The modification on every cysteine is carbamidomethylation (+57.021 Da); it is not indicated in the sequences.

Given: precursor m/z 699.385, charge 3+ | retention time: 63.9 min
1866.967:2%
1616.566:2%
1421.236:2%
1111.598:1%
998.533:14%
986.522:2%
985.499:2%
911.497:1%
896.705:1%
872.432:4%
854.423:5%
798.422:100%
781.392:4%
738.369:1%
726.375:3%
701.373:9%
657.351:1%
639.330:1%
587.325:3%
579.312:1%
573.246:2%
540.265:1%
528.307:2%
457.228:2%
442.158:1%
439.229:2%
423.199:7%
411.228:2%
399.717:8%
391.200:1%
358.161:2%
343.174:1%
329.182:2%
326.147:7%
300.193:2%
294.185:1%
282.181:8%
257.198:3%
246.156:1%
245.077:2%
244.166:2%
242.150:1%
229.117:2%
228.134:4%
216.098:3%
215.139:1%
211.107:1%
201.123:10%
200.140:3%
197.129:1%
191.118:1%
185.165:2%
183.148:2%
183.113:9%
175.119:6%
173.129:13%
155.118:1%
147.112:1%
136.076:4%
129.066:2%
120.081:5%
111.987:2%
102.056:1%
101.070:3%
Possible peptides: {"VTVLDESQLLSIPNNLNAR": "99%"}
Modified residues: none; Theoretical neutral mass: 2095.1273 Da; Bonds covered: 12 of 18; Protein: Lipoprotein (TPE_0459, S5ZSA3); Residues: 286-304
Fragment ions: y7 at 798.422 | y9 at 998.533 | a2 at 173.129 | b2 at 201.123 | y6 at 701.373 | b2-18 at 183.113 | b3-18 at 282.181 | y7^2 at 399.717 | int. PNN at 326.147 | y1 at 175.119 | b8-18 at 854.423 | b8 at 872.432 | y7-17 at 781.392 | int. NL at 228.134 | b7-18 at 726.375 | int. NL-28 at 200.140 | int. SQ at 216.098 | imm. Q at 101.070 | y5 at 587.325 | int. IPNN at 439.229 | b3 at 300.193 | int. LDE at 358.161 | int. SQL at 329.182 | int. VLDE at 457.228 | b5 at 528.307 | int. DE at 245.077 | int. LD at 229.117 | b6-18 at 639.330 | y7-17^2 at 391.200 | b6 at 657.351 | y3-17 at 343.174 | y2 at 246.156 | y8 at 911.497 | int. QL at 242.150 | imm. E at 102.056

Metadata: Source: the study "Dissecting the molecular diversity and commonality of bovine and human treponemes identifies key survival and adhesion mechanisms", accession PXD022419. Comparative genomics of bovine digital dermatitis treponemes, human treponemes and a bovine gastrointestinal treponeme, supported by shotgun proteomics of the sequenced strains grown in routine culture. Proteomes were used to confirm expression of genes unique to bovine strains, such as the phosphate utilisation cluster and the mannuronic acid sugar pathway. Sample details: organism: Treponema pedis; material: cell pellet. Digested with trypsin. The measurements were made on Q Exactive.